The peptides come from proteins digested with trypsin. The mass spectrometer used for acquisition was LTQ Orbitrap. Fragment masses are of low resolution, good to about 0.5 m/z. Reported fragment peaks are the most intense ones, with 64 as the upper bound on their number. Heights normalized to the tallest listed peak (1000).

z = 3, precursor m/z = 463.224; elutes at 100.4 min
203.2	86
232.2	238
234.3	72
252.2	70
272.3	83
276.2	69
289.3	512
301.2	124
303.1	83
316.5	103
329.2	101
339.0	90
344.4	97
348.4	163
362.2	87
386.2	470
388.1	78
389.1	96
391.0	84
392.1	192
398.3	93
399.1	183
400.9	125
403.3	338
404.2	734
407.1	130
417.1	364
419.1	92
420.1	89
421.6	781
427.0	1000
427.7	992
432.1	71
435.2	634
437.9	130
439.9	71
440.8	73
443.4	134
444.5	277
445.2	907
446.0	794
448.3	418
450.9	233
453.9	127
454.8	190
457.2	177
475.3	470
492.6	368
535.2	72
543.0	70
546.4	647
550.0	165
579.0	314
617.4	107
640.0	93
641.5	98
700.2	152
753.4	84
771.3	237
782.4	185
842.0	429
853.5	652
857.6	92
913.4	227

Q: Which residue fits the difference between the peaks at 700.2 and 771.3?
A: They sit 71.1 apart, and that matches alanine (A) (residue mass 71.0).

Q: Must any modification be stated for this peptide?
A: No reportable modification.

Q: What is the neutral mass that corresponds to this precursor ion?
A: Computed: 1386.650 Da. Method: (m/z − 1.00728) × 3.

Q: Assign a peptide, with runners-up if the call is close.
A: VGDSGAAAAAAAADGGR (confidence 99%)

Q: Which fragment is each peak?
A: y2 (232.2), b3 or y3-NH3 (272.3), y3 (289.3), b10²⁺ (386.2), a5 (388.1), y4 (404.2), b11²⁺ (421.6), b12-H2O²⁺ (448.3), y5 (475.3), b13²⁺ (492.6), y6 (546.4), b15²⁺ (579.0), y7 (617.4), b9 (700.2), b10-H2O (753.4), b10 (771.3), b12 (913.4)